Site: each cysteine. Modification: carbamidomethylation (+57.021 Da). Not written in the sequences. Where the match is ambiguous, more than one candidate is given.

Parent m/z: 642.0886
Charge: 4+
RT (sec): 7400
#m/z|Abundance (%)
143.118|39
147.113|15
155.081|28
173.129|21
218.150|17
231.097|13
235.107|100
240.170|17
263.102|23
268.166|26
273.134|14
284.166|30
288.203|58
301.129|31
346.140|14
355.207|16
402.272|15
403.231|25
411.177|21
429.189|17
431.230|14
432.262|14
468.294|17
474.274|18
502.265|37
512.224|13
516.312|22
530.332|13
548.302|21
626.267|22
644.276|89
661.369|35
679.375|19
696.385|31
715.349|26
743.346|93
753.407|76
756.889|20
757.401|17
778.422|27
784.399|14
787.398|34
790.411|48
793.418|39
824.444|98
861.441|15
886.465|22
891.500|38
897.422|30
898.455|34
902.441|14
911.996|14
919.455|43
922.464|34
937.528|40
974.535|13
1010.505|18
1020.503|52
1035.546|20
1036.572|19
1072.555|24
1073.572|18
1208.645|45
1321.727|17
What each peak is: 147.11 (y1 +K); 355.21 (y3 +AH); 468.29 (y4 +L); 696.39 (y6 +PM); 753.41 (y7 +G); 824.44 (y8 +A); 937.53 (y9 +I); 1208.65 (y12 +GDV); 1321.73 (y13 +I); 661.37 (y13++); 778.42 (y15++ +YA); 912.00 (y18++ +PGI); 679.38 (y20+++ +NV); 301.13 (b2 +HY); 429.19 (b3 +Q); 644.28 (b5 +TN); 743.35 (b6 +V); 897.42 (b8 +PG); 1010.51 (b9 +I); 411.18 (b3-H2O); 512.22 (b4-H2O); 626.27 (b5-H2O); 898.46 (b17-NH3++); 273.13 (a2); 715.35 (a6); 155.08 (internal-PG); 235.11 (internal-YA); 268.17 (internal-PGI); 431.23 (internal-PGIY); 502.27 (internal-PGIYA)
Matches:
1) HYQTNVPGIYAIGDVIAGPMLAHK | 99%
Mods: none | Mass error: +1.7 ppm | Backbone bonds with an ion: 16 of 23 | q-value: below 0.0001 | Protein: Dihydrolipoyl dehydrogenase (B9G79_05640, A0A1Z3N6K9) | Protein's organism: Bdellovibrio bacteriovorus

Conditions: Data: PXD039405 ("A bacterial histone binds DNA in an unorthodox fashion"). Recorded for this sample: organism: Bdellovibrio bacteriovorus; material: cells; extract: whole cell extract; method: Q Exactive, HCD, 120 min gradient. Proteolysis: trypsin. Tandem mass spectra were obtained by HCD.